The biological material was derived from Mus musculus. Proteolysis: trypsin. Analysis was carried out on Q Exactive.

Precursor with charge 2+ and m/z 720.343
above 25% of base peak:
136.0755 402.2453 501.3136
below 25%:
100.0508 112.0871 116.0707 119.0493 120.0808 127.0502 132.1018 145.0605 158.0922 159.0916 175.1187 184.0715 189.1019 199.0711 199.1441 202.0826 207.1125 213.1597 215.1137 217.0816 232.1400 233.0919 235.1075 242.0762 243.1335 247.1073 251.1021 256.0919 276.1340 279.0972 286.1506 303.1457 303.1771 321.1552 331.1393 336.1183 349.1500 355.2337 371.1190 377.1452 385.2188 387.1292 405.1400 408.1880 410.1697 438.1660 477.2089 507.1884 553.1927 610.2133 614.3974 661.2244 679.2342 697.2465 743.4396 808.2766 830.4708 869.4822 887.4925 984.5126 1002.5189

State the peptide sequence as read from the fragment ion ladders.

The neutral mass is 1438.671 Da for the 2+ precursor at m/z 720.343.

Reading the y ions from the C-terminus, with water plus a proton (19.018) as the start:
y1 175.1187: +156.1009 = R
y2 232.1400: +57.0213 = G
y3 303.1771: +71.0371 = A
y4 402.2453: +99.0682 = V
y5 501.3136: +99.0683 = V
y6 614.3974: +113.0838 = L/I
y7 743.4396: +129.0422 = E
y8 830.4708: +87.0312 = S
y9 887.4925: +57.0217 = G
y10 1002.5189: +115.0264 = D
The whole peptide (MH+) lies 437.16 above the last y ion, matching residues not identified by this step

b ions in order from the N-terminus, measured from a proton (1.007):
b(n) 438.1660: +437.1587 = residues not identified by this step
b(n) 553.1927: +115.0267 = D
b(n) 610.2133: +57.0206 = G
b(n) 697.2465: +87.0332 = S

From these steps alone: [gap 437.1587]DGSELVVAGR. L is written for L/I.

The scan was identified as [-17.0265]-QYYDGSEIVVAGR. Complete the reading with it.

437.1587 = [-17.0265]-QYY (calculated 437.159)
The peptide's calculated mass is 1438.673 Da.

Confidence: firm
Fragment ions:
m/z 112.0871: immonium R-NH3
m/z 127.0502: int(GS-H2O)
m/z 136.0755: immonium Y
m/z 145.0605: int(GS)
m/z 158.0922: y1-NH3
m/z 175.1187: y1
m/z 199.0711: int(SE-H2O)
m/z 199.1441: int(VV)
m/z 213.1597: int(IV)
m/z 215.1137: y2-NH3
m/z 217.0816: int(SE)
m/z 232.1400: y2
m/z 243.1335: int(EI)
m/z 247.1073: a2
m/z 251.1021: int(YD-CO)
m/z 279.0972: int(YD)
m/z 286.1506: y3-NH3
m/z 303.1771: y3
m/z 336.1183: int(YDG)
m/z 385.2188: y4-NH3
m/z 402.2453: y4
m/z 410.1697: a3
m/z 438.1660: b3
m/z 501.3136: y5
m/z 553.1927: b4
m/z 610.2133: b5
m/z 614.3974: y6
m/z 679.2342: b6-H2O
m/z 697.2465: b6
m/z 743.4396: y7
m/z 808.2766: b7-H2O
m/z 830.4708: y8
m/z 869.4822: y9-H2O
m/z 887.4925: y9
m/z 984.5126: y10-H2O
m/z 1002.5189: y10